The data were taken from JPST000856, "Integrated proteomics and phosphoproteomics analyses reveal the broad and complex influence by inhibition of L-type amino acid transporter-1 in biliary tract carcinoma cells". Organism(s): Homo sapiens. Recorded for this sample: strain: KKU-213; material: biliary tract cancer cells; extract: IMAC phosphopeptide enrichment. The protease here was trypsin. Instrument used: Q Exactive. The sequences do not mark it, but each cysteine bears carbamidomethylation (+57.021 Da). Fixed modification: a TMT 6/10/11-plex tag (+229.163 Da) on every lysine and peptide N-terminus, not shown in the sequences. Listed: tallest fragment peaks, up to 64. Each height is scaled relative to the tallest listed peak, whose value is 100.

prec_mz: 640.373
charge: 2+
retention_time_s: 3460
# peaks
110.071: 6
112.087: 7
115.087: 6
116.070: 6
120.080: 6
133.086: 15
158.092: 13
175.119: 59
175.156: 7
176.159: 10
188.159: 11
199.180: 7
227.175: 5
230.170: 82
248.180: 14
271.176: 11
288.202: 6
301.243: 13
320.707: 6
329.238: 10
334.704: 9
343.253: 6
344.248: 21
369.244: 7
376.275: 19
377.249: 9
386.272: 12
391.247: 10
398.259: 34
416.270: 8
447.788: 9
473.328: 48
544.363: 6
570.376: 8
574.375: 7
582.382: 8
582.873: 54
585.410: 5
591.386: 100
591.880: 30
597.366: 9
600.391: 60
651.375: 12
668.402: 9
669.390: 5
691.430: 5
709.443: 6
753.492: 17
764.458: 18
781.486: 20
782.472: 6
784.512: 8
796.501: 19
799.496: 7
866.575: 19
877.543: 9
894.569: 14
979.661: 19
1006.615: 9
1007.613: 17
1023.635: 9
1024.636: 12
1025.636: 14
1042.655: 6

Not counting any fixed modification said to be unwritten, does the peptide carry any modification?
Yes, it is modified: phosphorylation on S4.

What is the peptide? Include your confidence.
- RAAS[Phospho]ALLLR (confidence 0.99)

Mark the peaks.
[(112.087, "immonium R-NH3"), (158.092, "y1-NH3"), (175.119, "y1"), (230.170, "cleaved tag"), (271.176, "y2-NH3"), (288.202, "y2"), (334.704, "b5-H3PO4²⁺"), (386.272, "b1"), (391.247, "b6-H3PO4²⁺"), (447.788, "b7-H3PO4²⁺"), (585.410, "y5"), (591.386, "parent-H3PO4²⁺"), (597.366, "b4-H3PO4"), (668.402, "b5-H3PO4"), (781.486, "b6-H3PO4"), (796.501, "y8-H3PO4"), (894.569, "b7-H3PO4")]

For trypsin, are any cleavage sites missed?
Cleavage was missed after R1, for a total of 1.